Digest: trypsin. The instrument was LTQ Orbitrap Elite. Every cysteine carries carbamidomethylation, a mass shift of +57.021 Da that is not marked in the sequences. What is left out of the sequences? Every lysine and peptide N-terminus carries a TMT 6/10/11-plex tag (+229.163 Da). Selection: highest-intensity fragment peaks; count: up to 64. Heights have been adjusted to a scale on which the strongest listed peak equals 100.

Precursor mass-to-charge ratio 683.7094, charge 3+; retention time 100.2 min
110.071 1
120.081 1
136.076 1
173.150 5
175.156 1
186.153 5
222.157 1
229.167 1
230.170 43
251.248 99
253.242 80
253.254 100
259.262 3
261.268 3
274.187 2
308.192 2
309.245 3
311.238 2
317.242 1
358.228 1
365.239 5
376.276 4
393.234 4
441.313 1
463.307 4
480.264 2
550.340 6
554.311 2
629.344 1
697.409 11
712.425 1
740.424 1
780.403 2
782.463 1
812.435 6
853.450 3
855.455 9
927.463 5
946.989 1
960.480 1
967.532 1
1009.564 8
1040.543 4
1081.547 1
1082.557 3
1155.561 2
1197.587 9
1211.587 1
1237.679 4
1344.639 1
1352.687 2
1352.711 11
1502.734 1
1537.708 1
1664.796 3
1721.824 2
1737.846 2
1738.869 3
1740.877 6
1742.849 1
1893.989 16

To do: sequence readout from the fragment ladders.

Charge 3+ and m/z 683.7094 put the neutral mass of the precursor at 2048.106 Da.

y series read C-terminus first; origin at water plus a proton (19.018):
y1 376.276: +357.258 = K(+229.16)
y2 463.307: +87.031 = S
y3 550.340: +87.033 = S
y4 697.409: +147.069 = F
y5 812.435: +115.026 = D
y6 927.463: +115.028 = D
y7 1040.543: +113.080 = L/I
y8 1155.561: +115.018 = D
Taking the last y ion from MH+ leaves 893.55 = a gap, not read here

b-ion series, N-terminus onward, starting at 1.007 (a proton):
b1 393.234: +392.227 = Y with the terminal +229.16
b2 480.264: +87.030 = S
b(n) 1009.564: +529.300 = a gap, not read here
b(n) 1237.679: +228.115 = possibly D + L/I, or E + V
b(n) 1352.711: +115.032 = D

Across the two ladders, b 480.264 to the complement of y 1155.561: 414.30 = possibly G + K(+229.16)

These steps get as far as YS[414.30]DLDDFSSK, leaving the gaps open. Any L could be I.

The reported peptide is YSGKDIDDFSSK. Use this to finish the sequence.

- GK[TMT6plex]: calculated 414.279, observed 414.30
The whole peptide comes to 2048.103 Da, against 2048.106 measured.

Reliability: near certain, 99%
Peak assignments:
imm F: 120.081
imm Y: 136.076
cleaved tag: 230.170
a1: 365.239
y1: 376.276
b1: 393.234
y2: 463.307
b2: 480.264
y3: 550.340
y4: 697.409
y5: 812.435
y6: 927.463
b5: 1009.564
y7: 1040.543
y8: 1155.561
b7: 1237.679
b8: 1352.711